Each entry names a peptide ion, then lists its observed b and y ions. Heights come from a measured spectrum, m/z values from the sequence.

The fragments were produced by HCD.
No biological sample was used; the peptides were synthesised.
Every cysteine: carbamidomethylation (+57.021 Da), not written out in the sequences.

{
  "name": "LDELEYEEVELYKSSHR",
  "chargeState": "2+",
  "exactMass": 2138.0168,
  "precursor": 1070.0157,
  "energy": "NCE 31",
  "mz": [175.119, 229.118, 312.178, 358.161, 399.210, 471.245, 486.242, 600.288, 614.337, 624.323, 688.844, 763.351, 770.376, 777.400, 834.897, 890.484, 892.393, 955.960, 1013.474, 1019.527, 1021.436, 1118.595, 1120.505, 1247.638, 1249.547, 1362.631, 1376.680, 1539.744, 1668.786],
  "ab": [30, 37, 12, 100, 23, 28, 65, 30, 57, 3, 6, 21, 36, 67, 30, 57, 23, 41, 13, 92, 19, 59, 15, 65, 13, 2, 65, 52, 23],
  "annotation": ["y1", "b2", "y2", "b3", "y3", "b4", "y4", "b5", "y5", "y10²⁺", "y11²⁺", "b6", "y12²⁺", "y6", "y13²⁺", "y7", "b7", "y15²⁺", "y16²⁺", "y8", "b8", "y9", "b9", "y10", "b10", "b11", "y11", "y12", "y13"]
}

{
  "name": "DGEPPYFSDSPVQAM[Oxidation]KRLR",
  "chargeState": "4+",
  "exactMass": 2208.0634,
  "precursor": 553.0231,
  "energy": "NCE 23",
  "mz": [173.056, 302.098, 372.222, 399.151, 401.233, 459.769, 468.586, 509.303, 517.608, 557.829, 601.345, 604.314, 636.665, 658.859, 702.375, 775.909, 806.336],
  "ab": [6, 13, 4, 1, 2, 3, 2, 1, 3, 8, 3, 11, 100, 3, 7, 3, 1],
  "annotation": ["b2", "b3", "y9³⁺", "b4", "y10³⁺", "y7²⁺", "y12³⁺", "y8²⁺", "y13³⁺", "y9²⁺", "y10²⁺", "y15³⁺", "y16³⁺", "y11²⁺", "y12²⁺", "y13²⁺", "b7"]
}

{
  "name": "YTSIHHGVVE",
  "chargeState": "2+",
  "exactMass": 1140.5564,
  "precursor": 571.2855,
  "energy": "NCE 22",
  "mz": [148.060, 247.129, 265.118, 439.230, 448.225, 489.754, 497.759, 540.278, 602.293, 677.337, 739.352, 790.421, 796.374, 877.453, 895.442, 978.500, 994.510],
  "ab": [12, 38, 15, 14, 29, 9, 100, 8, 4, 10, 2, 4, 4, 37, 39, 6, 9],
  "annotation": ["y1", "y2", "b2", "y8²⁺", "b8²⁺", "y9²⁺", "b9²⁺", "y5", "b5", "y6", "b6", "y7", "b7", "y8", "b8", "y9", "b9"]
}

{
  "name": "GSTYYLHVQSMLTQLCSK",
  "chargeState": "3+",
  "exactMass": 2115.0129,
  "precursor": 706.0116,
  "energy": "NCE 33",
  "mz": [145.061, 147.113, 234.145, 246.108, 368.687, 394.175, 425.229, 507.260, 525.256, 572.235, 635.318, 716.358, 736.366, 772.900, 822.378, 849.450, 854.431, 921.446, 935.963, 980.490, 986.487, 1049.505, 1067.522, 1136.537, 1195.581, 1294.649, 1431.708],
  "ab": [13, 13, 27, 2, 6, 63, 2, 52, 2, 1, 34, 47, 100, 15, 6, 52, 37, 9, 25, 15, 9, 10, 34, 9, 26, 22, 7],
  "annotation": ["b2", "y1", "y2", "b3", "y6²⁺", "y3", "y7²⁺", "y4", "b9²⁺", "b5", "y5", "y12²⁺", "y6", "y13²⁺", "b7", "y7", "y14²⁺", "b8", "y15²⁺", "y8", "y16²⁺", "b9", "y9", "b10", "y10", "y11", "y12"]
}

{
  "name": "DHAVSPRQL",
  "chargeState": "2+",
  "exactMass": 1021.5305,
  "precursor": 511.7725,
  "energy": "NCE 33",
  "mz": [253.093, 324.130, 382.196, 416.262, 423.199, 446.225, 454.259, 510.231, 513.314, 600.346, 699.415, 770.452],
  "ab": [92, 44, 1, 1, 7, 3, 14, 3, 14, 44, 59, 100],
  "annotation": ["b2", "b3", "b7²⁺", "y3", "b4", "b8²⁺", "y8²⁺", "b5", "y4", "y5", "y6", "y7"]
}

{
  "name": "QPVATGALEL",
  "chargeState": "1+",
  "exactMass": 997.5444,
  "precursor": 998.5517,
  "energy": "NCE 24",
  "mz": [261.145, 325.187, 374.229, 396.224, 497.272, 502.287, 554.293, 603.335, 625.330, 674.372, 738.414, 773.440, 867.457, 870.493],
  "ab": [4, 12, 8, 19, 35, 12, 15, 44, 58, 46, 96, 8, 100, 8],
  "annotation": ["y2", "b3", "y3", "b4", "b5", "y5", "b6", "y6", "b7", "y7", "b8", "y8", "b9", "y9"]
}

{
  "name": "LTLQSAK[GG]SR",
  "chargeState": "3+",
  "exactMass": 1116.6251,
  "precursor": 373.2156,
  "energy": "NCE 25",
  "mz": [175.119, 215.139, 262.151, 288.167, 331.683, 395.712, 452.254, 456.282, 502.778, 504.289, 575.326, 662.358, 790.417],
  "ab": [5, 39, 24, 2, 8, 14, 21, 3, 14, 35, 19, 100, 45],
  "annotation": ["y1", "b2", "y2", "y4²⁺", "y5²⁺", "y6²⁺", "y7²⁺", "b4", "y8²⁺", "y3", "y4", "y5", "y6"]
}

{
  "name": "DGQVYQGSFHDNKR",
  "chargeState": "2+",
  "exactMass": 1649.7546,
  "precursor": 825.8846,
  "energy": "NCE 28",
  "mz": [175.119, 301.114, 400.183, 417.257, 532.284, 563.246, 626.297, 669.343, 675.831, 739.860, 768.371, 816.411, 903.443, 960.465, 1088.523, 1234.512, 1251.587, 1350.655, 1476.650],
  "ab": [33, 89, 67, 33, 22, 22, 78, 33, 67, 11, 89, 22, 22, 100, 78, 22, 89, 11, 22],
  "annotation": ["y1", "b3", "b4", "y3", "y4", "b5", "y10²⁺", "y5", "y11²⁺", "y12²⁺", "y13²⁺", "y6", "y7", "y8", "y9", "b11", "y10", "y11", "b13"]
}

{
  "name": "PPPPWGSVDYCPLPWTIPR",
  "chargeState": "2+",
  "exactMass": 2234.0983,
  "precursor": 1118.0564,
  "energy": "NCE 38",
  "mz": [175.119, 195.113, 272.172, 292.166, 385.256, 486.303, 570.305, 672.383, 769.436, 818.420, 882.520, 923.951, 933.446, 972.477, 979.572, 1021.004, 1069.530, 1139.603, 1256.541, 1302.666, 1417.693, 1466.677, 1516.762, 1603.794, 1660.815, 1846.895, 1943.947],
  "ab": [16, 51, 61, 3, 17, 19, 1, 8, 85, 2, 7, 2, 7, 12, 91, 100, 11, 42, 3, 76, 34, 3, 10, 7, 20, 5, 5],
  "annotation": ["y1", "b2", "y2", "b3", "y3", "y4", "y9²⁺", "y5", "y6", "b8", "y7", "y15²⁺", "b9", "y16²⁺", "y8", "y17²⁺", "y18²⁺", "y9", "b11", "y10", "y11", "b13", "y12", "y13", "y14", "y15", "y16"]
}

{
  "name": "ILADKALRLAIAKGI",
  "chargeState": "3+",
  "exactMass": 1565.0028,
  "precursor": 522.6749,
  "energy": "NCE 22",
  "mz": [132.102, 189.123, 227.175, 298.213, 317.218, 388.255, 413.239, 441.282, 477.827, 501.340, 513.345, 533.343, 541.334, 572.377, 577.393, 589.885, 625.403, 634.906, 670.425, 689.451, 717.961, 726.967],
  "ab": [6, 11, 23, 3, 2, 2, 3, 2, 2, 2, 7, 3, 1, 1, 10, 2, 6, 12, 100, 17, 3, 19],
  "annotation": ["y1", "y2", "b2", "b3", "y3", "y4", "b4", "b8²⁺", "y9²⁺", "y5", "y10²⁺", "b10²⁺", "b5", "y6", "y11²⁺", "b11²⁺", "b12²⁺", "y12²⁺", "y13²⁺", "b13²⁺", "b14²⁺", "y14²⁺"]
}

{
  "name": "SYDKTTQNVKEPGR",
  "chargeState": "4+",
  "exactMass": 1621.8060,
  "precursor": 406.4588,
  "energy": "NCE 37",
  "mz": [165.100, 175.119, 232.140, 251.103, 293.669, 329.193, 400.225, 458.236, 514.778, 565.302, 586.331, 629.349, 685.399, 799.442, 927.501, 1028.548, 1129.596],
  "ab": [5, 21, 9, 6, 3, 100, 3, 30, 7, 6, 42, 2, 11, 17, 6, 3, 2],
  "annotation": ["y3²⁺", "y1", "y2", "b2", "y5²⁺", "y3", "y7²⁺", "y4", "y9²⁺", "y10²⁺", "y5", "y11²⁺", "y6", "y7", "y8", "y9", "y10"]
}

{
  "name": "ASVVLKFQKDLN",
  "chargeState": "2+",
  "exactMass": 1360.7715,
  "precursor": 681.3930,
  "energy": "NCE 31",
  "mz": [133.061, 159.076, 246.145, 258.145, 357.213, 446.748, 470.297, 489.267, 503.290, 552.824, 558.824, 602.358, 615.366, 617.325, 745.461, 764.394, 873.519, 892.489, 1005.573, 1104.641, 1116.641],
  "ab": [34, 26, 15, 94, 100, 16, 21, 48, 18, 19, 58, 19, 24, 19, 16, 66, 71, 87, 76, 32, 19],
  "annotation": ["y1", "b2", "y2", "b3", "b4", "y7²⁺", "b5", "y4", "y8²⁺", "y9²⁺", "b10²⁺", "y10²⁺", "b11²⁺", "y5", "b7", "y6", "b8", "y7", "y8", "y9", "b10"]
}